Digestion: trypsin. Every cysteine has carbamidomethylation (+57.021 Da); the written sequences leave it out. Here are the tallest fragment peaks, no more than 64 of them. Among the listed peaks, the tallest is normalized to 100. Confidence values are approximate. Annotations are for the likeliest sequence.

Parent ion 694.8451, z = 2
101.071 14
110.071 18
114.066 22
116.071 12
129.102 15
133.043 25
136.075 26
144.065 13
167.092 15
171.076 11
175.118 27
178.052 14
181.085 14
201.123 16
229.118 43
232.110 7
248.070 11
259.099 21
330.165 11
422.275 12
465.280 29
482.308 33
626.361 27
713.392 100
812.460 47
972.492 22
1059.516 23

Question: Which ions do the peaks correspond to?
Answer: 175.12 y1 +R, 482.31 y4 +PPL, 626.36 y6 +GS, 713.39 y7 +S, 812.46 y8 +V, 972.49 y9 +C, 1059.52 y10 +S, 229.12 b2 +ID, 330.17 b3 +T, 465.28 y4-NH3, 201.12 a2, 248.07 internal-SC, 133.04 imm(C(cam))

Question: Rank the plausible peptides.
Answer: IDTSCVSGSPPLR (high, 99%)

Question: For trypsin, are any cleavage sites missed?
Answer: No site was missed.